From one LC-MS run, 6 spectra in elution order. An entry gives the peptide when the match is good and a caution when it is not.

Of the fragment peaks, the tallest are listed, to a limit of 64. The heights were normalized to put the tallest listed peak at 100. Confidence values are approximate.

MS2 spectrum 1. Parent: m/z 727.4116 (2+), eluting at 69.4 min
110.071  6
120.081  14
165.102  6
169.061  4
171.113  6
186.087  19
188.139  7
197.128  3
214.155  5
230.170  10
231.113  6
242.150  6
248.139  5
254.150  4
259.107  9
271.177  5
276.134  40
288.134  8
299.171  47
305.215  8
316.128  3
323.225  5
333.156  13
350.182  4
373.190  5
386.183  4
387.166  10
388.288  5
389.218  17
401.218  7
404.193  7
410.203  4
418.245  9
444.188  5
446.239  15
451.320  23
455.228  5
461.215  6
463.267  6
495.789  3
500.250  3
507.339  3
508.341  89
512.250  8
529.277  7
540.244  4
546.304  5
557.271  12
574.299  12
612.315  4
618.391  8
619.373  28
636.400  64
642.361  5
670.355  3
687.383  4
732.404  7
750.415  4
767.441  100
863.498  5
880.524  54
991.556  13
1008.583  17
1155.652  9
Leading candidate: IGQFQLMQGK(tmtpro) [0.99]
Marked peaks:
| m/z | ion |
|---|---|
| 767.44 | y4+ |
| 508.34 | y2+ |
| 636.40 | y3+ |
| 880.52 | y5+ |
| 299.17 | b3+ |
| 276.13 | QF internal |
| 619.37 | y3-NH3+ |
| 451.32 | y1+ |
| 186.09 | GQ internal |
| 1008.58 | y6+ |
| 389.22 | FQL internal |
| 446.24 | b4+ |
| 120.08 | imm F |
| 333.16 | GQF internal |
| 991.56 | y6-NH3+ |
| 574.30 | b5+ |
| 557.27 | b5-NH3+ |
| 418.25 | a4+ |
| 1155.65 | y7+ |
| 305.22 | cleaved tag |
| 618.39 | y3-H2O+ |
| 404.19 | QFQ internal |
| 171.11 | b2+ |
| 242.15 | QL internal |
| 461.22 | GQFQ internal |
| 214.16 | QL-CO internal |
| 642.36 | y8++ |
| 373.19 | QLM internal |
| 271.18 | a3+ |
| 248.14 | QF-CO internal |
| 546.30 | a5+ |
| 863.50 | y5-NH3+ |
| 687.38 | b6+ |
| 750.42 | y4-NH3+ |
| 670.36 | b6-NH3+ |

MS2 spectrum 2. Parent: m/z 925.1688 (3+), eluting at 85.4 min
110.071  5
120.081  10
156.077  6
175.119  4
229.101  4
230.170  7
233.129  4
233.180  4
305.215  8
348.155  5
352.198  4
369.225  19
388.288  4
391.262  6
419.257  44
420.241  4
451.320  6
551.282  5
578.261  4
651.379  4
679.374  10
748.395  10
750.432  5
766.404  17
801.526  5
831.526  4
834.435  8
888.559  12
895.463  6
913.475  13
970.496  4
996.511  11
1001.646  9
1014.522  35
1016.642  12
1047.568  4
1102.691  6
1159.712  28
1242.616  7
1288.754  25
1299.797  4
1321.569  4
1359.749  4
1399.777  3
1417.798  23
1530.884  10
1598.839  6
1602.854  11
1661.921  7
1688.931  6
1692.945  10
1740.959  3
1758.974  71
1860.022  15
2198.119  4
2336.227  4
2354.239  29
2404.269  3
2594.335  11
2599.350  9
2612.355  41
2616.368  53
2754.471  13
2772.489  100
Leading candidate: (tmtpro)-NPYSFTPMLEEGTLSK(tmtpro)PPR at M+1 [0.99]
Marked peaks:
| m/z | ion |
|---|---|
| 2772.49 | p+ |
| 1758.97 | y13+ |
| 419.26 | b1+ |
| 1014.52 | b6+ |
| 2354.24 | y18+ |
| 1159.71 | y8+ |
| 1288.75 | y9+ |
| 1417.80 | y10+ |
| 369.23 | y3+ |
| 766.40 | b4+ |
| 1860.02 | y14+ |
| 913.48 | b5+ |
| 888.56 | y5+ |
| 996.51 | b6-H2O+ |
| 679.37 | b3+ |
| 748.40 | b4-H2O+ |
| 1530.88 | y11+ |
| 120.08 | imm F |
| 1001.65 | y6+ |
| 305.22 | cleaved tag |
| 1242.62 | b8+ |
| 1661.92 | y12+ |
| 391.26 | a1+ |
| 1102.69 | y7+ |
| 895.46 | b5-H2O+ |
| 348.16 | PYS internal |
| 801.53 | y4+ |
| 229.10 | PM internal |
| 651.38 | a3+ |
| 175.12 | y1+ |
| 1047.57 | y16++ |
| 2336.23 | y18-H2O+ |
| 352.20 | y3-NH3+ |
| 2404.27 | b16+ |
| 1399.78 | y10-H2O+ |
| 1740.96 | y13-H2O+ |

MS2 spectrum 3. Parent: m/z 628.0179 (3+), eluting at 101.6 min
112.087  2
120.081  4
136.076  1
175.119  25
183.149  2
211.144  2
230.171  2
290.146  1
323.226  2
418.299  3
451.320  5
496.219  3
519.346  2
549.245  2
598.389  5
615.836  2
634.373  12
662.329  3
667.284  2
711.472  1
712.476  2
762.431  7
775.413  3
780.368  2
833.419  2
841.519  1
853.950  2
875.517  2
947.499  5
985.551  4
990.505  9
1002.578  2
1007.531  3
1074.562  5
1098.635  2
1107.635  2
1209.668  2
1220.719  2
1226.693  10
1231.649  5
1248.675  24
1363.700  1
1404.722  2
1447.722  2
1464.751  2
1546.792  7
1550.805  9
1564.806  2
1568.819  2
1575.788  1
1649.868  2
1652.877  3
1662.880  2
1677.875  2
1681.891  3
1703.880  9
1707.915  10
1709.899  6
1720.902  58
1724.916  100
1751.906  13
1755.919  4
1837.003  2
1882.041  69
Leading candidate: unidentified

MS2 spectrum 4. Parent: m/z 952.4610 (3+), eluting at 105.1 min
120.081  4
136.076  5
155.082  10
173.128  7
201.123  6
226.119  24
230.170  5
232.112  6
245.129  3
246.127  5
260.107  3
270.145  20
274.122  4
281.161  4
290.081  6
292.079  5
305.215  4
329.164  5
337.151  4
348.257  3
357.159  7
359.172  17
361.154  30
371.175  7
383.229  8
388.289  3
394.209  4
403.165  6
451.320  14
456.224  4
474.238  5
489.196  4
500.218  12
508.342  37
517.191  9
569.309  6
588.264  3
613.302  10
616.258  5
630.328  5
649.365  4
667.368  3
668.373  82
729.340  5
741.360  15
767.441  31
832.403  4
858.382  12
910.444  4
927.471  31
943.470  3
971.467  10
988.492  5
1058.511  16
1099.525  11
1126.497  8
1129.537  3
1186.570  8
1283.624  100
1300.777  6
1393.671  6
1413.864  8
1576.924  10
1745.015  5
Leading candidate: SLC(cam)IPFNPLC(cam)ELQPGAMC(cam)VC(cam)GK(tmtpro) [0.99]
Marked peaks:
| m/z | ion |
|---|---|
| 1283.62 | y9+ |
| 668.37 | y3+ |
| 508.34 | y2+ |
| 927.47 | y5+ |
| 767.44 | y4+ |
| 361.15 | b3+ |
| 226.12 | QP internal |
| 359.17 | PFN internal |
| 1058.51 | y6+ |
| 741.36 | PLC(cam)ELQ internal |
| 451.32 | y1+ |
| 500.22 | PLC(cam)E internal |
| 155.08 | PG internal |
| 613.30 | PLC(cam)EL internal |
| 517.19 | PGAMC(cam) internal |
| 1186.57 | y8+ |
| 173.13 | a2+ |
| 357.16 | PGAM internal |
| 371.18 | C(cam)IP internal |
| 569.31 | PFNPL internal |
| 290.08 | C(cam)E internal |
| 232.11 | C(cam)V-CO internal |
| 201.12 | b2+ |
| 403.17 | LC(cam)E internal |
| 616.26 | PGAMC(cam)V internal |
| 729.34 | PFNPLC(cam) internal |
| 292.08 | MC(cam) internal |
| 246.13 | LC(cam)-CO internal |
| 474.24 | b4+ |
| 120.08 | imm F |
| 832.40 | b7+ |
| 456.22 | b4-H2O+ |
| 910.44 | y5-NH3+ |
| 305.22 | cleaved tag |
| 274.12 | LC(cam) internal |
| 245.13 | PF internal |
| 260.11 | C(cam)V internal |

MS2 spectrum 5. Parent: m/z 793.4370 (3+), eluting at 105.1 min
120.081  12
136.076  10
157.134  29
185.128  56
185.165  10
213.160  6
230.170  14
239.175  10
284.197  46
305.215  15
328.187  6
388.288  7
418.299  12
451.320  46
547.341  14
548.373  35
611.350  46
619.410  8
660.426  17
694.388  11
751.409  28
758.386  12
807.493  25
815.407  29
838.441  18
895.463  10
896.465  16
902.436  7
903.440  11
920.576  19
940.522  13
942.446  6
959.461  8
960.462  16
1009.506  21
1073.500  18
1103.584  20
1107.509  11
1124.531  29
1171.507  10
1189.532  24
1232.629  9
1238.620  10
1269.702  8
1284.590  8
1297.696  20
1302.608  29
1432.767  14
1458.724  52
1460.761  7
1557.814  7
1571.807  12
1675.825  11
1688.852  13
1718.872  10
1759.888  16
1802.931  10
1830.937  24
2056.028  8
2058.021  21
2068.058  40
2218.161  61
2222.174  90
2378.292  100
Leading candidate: (tmtpro)-LELFLPEEYPMAAPK(tmtpro) plus a sodium ion in place of a proton (+21.982 Da), site not determined [0.90]
Marked peaks:
| m/z | ion |
|---|---|
| 2378.29 | p+ |
| 1458.72 | y10+ |
| 451.32 | y1+ |
| 548.37 | y2+ |
| 807.49 | b4+ |
| 1830.94 | b13+ |
| 1297.70 | b8+ |
| 920.58 | b5+ |
| 660.43 | b3+ |
| 1759.89 | b12+ |
| 305.22 | cleaved tag |
| 1432.77 | a9+ |
| 547.34 | b2+ |
| 1688.85 | b11+ |
| 418.30 | b1+ |
| 120.08 | imm F |
| 1571.81 | y11+ |
| 1718.87 | y12+ |
| 1802.93 | a13+ |
| 136.08 | imm Y |
| 1269.70 | a8+ |
| 619.41 | y3+ |
| 1460.76 | b9+ |
| 1557.81 | b10+ |

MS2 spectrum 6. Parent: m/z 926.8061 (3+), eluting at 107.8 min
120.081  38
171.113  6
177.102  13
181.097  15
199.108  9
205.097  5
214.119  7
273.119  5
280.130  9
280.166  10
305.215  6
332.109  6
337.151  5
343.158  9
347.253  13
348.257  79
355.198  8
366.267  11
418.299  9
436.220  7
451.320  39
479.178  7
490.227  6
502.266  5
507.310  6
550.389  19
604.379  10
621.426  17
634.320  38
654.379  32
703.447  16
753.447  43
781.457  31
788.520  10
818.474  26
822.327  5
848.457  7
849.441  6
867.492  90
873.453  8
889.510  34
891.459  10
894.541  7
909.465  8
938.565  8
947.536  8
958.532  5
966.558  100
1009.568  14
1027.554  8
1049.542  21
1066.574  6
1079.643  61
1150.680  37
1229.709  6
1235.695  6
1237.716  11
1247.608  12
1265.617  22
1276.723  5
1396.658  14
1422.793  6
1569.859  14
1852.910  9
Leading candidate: (tmtpro)-TTFVNVIASGQFSEDMIPTVGFN [0.99]
Marked peaks:
| m/z | ion |
|---|---|
| 966.56 | b6+ |
| 867.49 | b5+ |
| 1079.64 | b7+ |
| 753.45 | b4+ |
| 120.08 | imm F |
| 634.32 | y6+ |
| 1150.68 | b8+ |
| 654.38 | b3+ |
| 181.10 | PT-H2O internal |
| 1569.86 | b12+ |
| 177.10 | GF-CO internal |
| 1237.72 | b9+ |
| 199.11 | PT internal |
| 280.13 | y2+ |
| 938.57 | a6+ |
| 355.20 | PTVG internal |
| 214.12 | VN internal |
| 436.22 | y4+ |
| 479.18 | FSED internal |
| 171.11 | PT-CO internal |
| 1422.79 | b11+ |
| 507.31 | b2+ |
| 305.22 | cleaved tag |
| 332.11 | SED internal |
| 273.12 | SGQ internal |
| 205.10 | GF internal |
| 502.27 | PTVGF internal |
| 337.15 | y3+ |
| 1276.72 | b10-H2O+ |

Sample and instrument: Species sampled: Rattus norvegicus. Sample conditions: material: hippocampus; time: young adult (8 weeks old at start); tmt mix: ethanol gavage and water gavage rats; fraction: 9. Proteolytic enzyme: trypsin. The instrument in this experiment was Q Exactive HF.